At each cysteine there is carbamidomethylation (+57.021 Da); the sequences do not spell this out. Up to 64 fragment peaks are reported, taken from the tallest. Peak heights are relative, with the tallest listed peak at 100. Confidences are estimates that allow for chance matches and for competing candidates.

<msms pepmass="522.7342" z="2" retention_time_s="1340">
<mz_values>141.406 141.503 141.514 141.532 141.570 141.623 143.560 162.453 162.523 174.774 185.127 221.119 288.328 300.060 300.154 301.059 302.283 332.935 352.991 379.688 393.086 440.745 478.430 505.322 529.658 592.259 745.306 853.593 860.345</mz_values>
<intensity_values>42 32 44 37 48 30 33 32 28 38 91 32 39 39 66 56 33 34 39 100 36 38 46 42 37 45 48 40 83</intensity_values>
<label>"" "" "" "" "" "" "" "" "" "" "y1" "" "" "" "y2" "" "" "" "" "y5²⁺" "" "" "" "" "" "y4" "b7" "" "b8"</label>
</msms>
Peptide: GGGDR[Label:13C(6)15N(4)]YEDR[Label:13C(6)15N(4)], 98%
Mods: a heavy SILAC label on R5 and a heavy SILAC label on R9
Chemical formula: C28[13C]12H61N7[15N]8O17
Precursor error: +0.3 ppm
Cleavages seen: 4 of 8
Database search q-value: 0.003
Protein: Eukaryotic translation initiation factor 4B (EIF4B, P23588)
Protein's organism: Homo sapiens

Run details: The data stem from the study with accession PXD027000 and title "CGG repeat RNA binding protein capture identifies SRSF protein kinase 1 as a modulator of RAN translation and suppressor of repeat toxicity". In terms of species, the sample is from Homo sapiens. The study captures proteins bound to CGG repeat RNA inside cells to find regulators of repeat-associated non-AUG (RAN) translation in FXTAS. HEK293T cells were SILAC-labelled, with light cells expressing a PP7-tagged AUG-nLuc control RNA, medium cells a CGG100 repeat RNA and heavy cells a GGGGCC70 repeat RNA. Tagged RNAs were pulled down via FLAG-tagged PP7 coat protein under basal conditions or after thapsigargin-induced stress, in two independent experiments. The protein sample was treated with trypsin for digestion. Precursors were fragmented using HCD; instrument: Orbitrap Fusion.